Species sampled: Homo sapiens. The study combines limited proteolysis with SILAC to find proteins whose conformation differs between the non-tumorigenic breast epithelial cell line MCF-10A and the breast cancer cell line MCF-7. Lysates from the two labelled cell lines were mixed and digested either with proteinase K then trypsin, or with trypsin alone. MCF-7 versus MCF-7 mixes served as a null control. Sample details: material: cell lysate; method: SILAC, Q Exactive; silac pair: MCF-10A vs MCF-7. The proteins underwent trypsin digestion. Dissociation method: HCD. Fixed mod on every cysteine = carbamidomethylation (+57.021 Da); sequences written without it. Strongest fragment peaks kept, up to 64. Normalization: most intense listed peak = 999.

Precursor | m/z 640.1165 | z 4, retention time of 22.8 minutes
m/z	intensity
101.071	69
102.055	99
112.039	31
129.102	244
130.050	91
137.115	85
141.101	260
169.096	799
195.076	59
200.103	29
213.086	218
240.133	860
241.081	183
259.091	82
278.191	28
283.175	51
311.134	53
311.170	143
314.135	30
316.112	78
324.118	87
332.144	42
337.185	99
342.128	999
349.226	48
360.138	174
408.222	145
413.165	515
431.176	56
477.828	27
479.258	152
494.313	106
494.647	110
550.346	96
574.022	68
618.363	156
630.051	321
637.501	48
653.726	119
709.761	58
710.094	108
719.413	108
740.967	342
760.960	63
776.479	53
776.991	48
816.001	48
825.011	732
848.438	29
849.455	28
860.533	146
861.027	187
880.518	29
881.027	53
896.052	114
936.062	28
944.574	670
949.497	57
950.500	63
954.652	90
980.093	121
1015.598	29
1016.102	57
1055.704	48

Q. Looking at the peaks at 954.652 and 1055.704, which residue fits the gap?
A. Spacing 101.052 -> threonine (T), residue mass 101.048.

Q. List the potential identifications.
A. [+42.0106]-SETAPAAPAAPAPAEKTPVKKKARK
Posterior probability: 99%

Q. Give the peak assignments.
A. [(342.128, "b3-H2O"), (240.133, "internal APA"), (169.096, "internal AP"), (825.011, "y15 2+"), (944.574, "y18 2+"), (413.165, "b4-H2O"), (740.967, "y13 2+"), (630.051, "y18 3+"), (141.101, "internal AP-CO"), (129.102, "y1-H2O"), (861.027, "y16 2+ M+1"), (241.081, "b2-H2O"), (360.138, "b3"), (479.258, "internal PAAPAA"), (860.533, "y16 2+"), (408.222, "internal PAAPA"), (311.170, "internal APAA"), (980.093, "y19 2+"), (653.726, "y19 3+"), (896.052, "y17 2+"), (494.647, "y13 3+ M+1"), (710.094, "y21 3+ M+1"), (494.313, "y13 3+"), (102.055, "a1"), (337.185, "internal PAAP"), (550.346, "y15 3+"), (130.050, "b1"), (954.652, "y8"), (259.091, "b2"), (574.022, "y16 3+"), (709.761, "y21 3+"), (431.176, "b4"), (776.479, "y14 2+"), (1055.704, "y9"), (816.001, "y15-H2O 2+"), (332.144, "a3"), (936.062, "y18-NH3 2+"), (477.828, "y8 2+")]

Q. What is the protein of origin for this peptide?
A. Histone H1.4 (H1-4, P10412), residues 2 to 26.

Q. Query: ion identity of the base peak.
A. The signal at m/z 342.128 is annotated b3-H2O: the first 3 residues (SET), charge 1+ after loss of water.

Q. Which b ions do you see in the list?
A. b1, b2, b3 and b4.

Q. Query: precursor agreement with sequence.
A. The error is -0.7 ppm, given a calculated m/z of 640.1170.